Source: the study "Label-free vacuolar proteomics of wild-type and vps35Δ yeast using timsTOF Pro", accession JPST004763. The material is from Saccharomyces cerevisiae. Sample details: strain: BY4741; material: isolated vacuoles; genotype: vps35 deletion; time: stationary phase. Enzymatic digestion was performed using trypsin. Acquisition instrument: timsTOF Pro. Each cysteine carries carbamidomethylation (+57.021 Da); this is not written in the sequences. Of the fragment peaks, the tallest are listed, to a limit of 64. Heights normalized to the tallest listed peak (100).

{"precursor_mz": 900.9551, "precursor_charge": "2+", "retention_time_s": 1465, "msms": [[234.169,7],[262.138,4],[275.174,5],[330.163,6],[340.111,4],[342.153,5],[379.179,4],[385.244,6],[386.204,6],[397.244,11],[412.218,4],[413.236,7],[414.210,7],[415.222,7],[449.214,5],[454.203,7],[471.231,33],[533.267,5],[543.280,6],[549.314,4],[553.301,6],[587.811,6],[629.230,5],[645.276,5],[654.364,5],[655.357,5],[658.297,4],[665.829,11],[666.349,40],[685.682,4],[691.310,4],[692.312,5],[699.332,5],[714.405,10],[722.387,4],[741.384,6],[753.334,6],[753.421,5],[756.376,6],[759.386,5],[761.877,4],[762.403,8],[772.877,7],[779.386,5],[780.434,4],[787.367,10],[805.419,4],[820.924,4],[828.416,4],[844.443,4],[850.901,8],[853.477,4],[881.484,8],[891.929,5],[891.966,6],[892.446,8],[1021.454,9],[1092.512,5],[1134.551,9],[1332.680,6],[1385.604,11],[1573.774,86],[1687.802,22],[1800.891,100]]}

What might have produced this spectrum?
1. INWGPVLTDLPM[Oxidation]WDK - 99%

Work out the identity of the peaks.
262.138: y2, 330.163: int(LTD), 414.210: b3, 454.203: b4-NH3, 471.231: b4, 665.829: y11++, 692.312: y5, 741.384: y6-CH4SO, 780.434: b7, 787.367: y6-H2O, 881.484: b8, 891.929: precursor-H2O++, 892.446: precursor-NH3++, 1021.454: y8, 1134.551: y9, 1573.774: y13, 1687.802: y14, 1800.891: precursor

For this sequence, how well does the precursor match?
Calculation gives m/z 900.9531, hence an error of +2.2 ppm.

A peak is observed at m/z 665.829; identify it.
Ion y11++ is the peak at m/z 665.829: the last 11 residues (PVLTDLPMWDK), charge 2+.

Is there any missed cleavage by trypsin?
Zero missed sites.